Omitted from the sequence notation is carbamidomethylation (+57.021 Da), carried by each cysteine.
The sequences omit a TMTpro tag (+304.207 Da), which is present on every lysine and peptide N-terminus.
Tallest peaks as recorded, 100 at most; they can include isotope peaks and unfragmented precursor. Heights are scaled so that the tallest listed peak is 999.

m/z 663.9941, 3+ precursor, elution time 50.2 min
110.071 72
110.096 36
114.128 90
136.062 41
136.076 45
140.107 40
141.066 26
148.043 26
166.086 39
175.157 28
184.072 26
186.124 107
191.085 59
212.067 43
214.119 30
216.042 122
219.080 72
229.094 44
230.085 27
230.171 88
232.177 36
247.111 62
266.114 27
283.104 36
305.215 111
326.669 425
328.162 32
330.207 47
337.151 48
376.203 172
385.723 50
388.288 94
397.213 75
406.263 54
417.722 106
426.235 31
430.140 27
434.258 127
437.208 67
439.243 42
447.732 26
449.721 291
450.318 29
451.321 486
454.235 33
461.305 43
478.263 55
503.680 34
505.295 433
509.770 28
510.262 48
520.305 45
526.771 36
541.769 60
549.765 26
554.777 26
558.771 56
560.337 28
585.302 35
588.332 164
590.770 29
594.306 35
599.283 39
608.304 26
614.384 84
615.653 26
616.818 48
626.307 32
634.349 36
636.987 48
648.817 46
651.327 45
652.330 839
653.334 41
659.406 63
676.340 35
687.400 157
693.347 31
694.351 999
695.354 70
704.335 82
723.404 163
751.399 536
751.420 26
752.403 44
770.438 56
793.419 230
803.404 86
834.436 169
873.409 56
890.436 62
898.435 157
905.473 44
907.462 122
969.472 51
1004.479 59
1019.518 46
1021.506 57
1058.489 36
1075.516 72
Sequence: EAM[+15.9949]VM[+15.9949]ANNVY[+79.9663]K
Match confidence: 99%
Molecular formula: C70[13C]14H139N16[15N]4O28PS2
Theoretical neutral mass: 1988.9598 Da
Mass error: +0.3 ppm
Cleavages seen: 10 of 10
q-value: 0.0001
Precursor neutral mass: 1988.960 Da
Peak labels: y2 at 694.351, b3 at 652.330, b4 at 751.399, y1 at 451.321, b2 at 505.295, y3 at 793.419, b5-CH4SO at 834.436, b3-CH4SO at 588.332, a4 at 723.404, b4-CH4SO at 687.400, b5 at 898.435, b1 at 434.258, y4 at 907.462, imm. Y(ph) at 216.042, whole tag at 305.215, NV-CO internal at 186.124, y3++ at 397.213, AM[+15.9949] internal at 219.080, y6-NH3 at 1075.516, y2 13C at 695.354, M[+15.9949]V internal at 247.111, y4-NH3 at 890.436, AM[+15.9949]-CO internal at 191.085, y5-NH3 at 1004.479, y5 at 1021.506, a1 at 406.263, b6 at 969.472, b7-CH4SO at 1019.518, imm. Y at 136.076, b4 13C at 752.403, b6-CH4SO at 905.473, NN internal at 229.094, b3 13C at 653.334, y2-H2O at 676.340, y4++ at 454.235, NNV internal at 328.162, NV internal at 214.119

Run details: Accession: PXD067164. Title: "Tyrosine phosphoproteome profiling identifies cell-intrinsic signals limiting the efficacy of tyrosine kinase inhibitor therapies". Organism: Homo sapiens. The sample: material: cultured cancer cells; medium: RPMI-1640 with 10% FBS; extract: phosphotyrosine peptide immunoprecipitation then Fe-NTA enrichment. Enzyme: trypsin. Precursors were fragmented using HCD; instrument: Orbitrap Exploris 480.